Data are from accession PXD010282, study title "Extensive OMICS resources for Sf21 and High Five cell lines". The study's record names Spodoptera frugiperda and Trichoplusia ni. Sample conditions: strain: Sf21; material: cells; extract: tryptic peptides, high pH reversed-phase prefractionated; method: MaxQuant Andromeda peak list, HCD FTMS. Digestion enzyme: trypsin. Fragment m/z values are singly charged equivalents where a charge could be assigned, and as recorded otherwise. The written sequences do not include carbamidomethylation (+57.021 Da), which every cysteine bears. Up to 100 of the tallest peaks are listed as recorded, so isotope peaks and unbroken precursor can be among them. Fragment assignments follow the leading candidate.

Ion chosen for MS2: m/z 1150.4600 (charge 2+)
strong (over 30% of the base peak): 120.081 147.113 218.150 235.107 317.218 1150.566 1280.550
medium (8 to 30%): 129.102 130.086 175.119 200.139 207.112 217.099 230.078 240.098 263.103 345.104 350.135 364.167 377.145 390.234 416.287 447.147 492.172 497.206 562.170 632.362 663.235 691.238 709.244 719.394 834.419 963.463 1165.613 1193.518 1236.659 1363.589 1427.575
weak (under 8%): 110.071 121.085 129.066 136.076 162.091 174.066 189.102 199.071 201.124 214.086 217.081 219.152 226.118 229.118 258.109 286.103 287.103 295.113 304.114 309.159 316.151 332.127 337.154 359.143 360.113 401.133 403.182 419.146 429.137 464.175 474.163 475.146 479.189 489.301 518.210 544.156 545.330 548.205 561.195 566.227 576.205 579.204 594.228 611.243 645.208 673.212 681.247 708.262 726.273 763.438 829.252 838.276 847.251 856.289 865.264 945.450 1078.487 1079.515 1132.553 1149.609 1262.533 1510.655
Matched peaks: 120.081 imm F | 121.085 imm F iso1 | 129.102 y1-H2O | 130.086 y1-NH3 | 147.113 y1 | 199.071 int SE-H2O | 200.139 y2-H2O | 201.124 y2-NH3 | 207.112 a2 | 217.081 int SE | 217.099 b2-H2O | 218.150 y2 | 219.152 y2 iso1 | 229.118 int EV | 230.078 int DN | 235.107 b2 | 263.103 int FD | 286.103 int SSE-H2O | 295.113 int FM[Oxidation] | 304.114 int SSE | 316.151 int SEV | 317.218 y3 | 345.104 int DND | 350.135 int SFD | 364.167 b3-H2O | 377.145 int FDN | 403.182 int SSEV | 416.287 y4 | 464.175 int SFDN | 479.189 b4-H2O | 492.172 int FDND | 497.206 b4 | 545.330 y5 | 611.243 b5 | 632.362 y6 | 708.262 b6-H2O | 709.244 b6-NH3 | 719.394 y7 | 726.273 b6 | 834.419 y8 | 945.450 y9-H2O | 963.463 y9 | 1078.487 y10 | 1193.518 y11 | 1262.533 y12-H2O | 1280.550 y12 | 1363.589 y13-CH4SO | 1427.575 y13 | 1510.655 y14-CH4SO
First choice: FSFDNDFM[Oxidation]SDDEDSSEVVAK 99%
Formula: C97H138N22O41S | Monoisotopic mass: 2298.9111 Da | Mass error: -2.4 ppm | Explained intensity: 65% | Bond coverage: 17 of 19 | Measured neutral mass: 2298.905 Da